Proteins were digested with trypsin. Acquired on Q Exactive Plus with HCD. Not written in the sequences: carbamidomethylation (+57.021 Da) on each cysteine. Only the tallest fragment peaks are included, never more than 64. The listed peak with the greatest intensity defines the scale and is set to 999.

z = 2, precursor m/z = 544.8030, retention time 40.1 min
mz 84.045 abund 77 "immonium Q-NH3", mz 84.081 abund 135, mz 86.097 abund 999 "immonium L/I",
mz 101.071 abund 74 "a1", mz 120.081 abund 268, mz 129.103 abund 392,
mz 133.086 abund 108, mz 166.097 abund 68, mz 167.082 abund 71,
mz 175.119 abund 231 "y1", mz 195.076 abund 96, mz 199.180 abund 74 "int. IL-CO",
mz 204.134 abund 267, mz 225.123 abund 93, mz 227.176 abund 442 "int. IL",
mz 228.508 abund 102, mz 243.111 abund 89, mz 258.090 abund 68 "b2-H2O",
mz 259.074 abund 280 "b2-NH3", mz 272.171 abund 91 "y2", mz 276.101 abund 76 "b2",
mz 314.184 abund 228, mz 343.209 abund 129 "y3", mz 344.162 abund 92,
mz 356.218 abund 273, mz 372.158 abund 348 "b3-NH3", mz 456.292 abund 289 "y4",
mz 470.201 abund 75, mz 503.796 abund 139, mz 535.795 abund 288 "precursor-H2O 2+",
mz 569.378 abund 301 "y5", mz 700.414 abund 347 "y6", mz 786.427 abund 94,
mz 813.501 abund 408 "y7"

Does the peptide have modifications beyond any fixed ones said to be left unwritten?
Yes, it carries oxidation on M2.

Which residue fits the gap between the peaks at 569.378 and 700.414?
Difference 131.036, in line with methionine (M) (residue mass 131.040).

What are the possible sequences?
1. QM(ox)IMILAPR, 0.99

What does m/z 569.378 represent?
That's y5 at m/z 569.378, in other words the last 5 residues (ILAPR), charge 1+.

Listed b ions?
b2.

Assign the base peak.
The peak at m/z 86.097 belongs to immonium L/I, i.e. the immonium ion of leucine or isoleucine.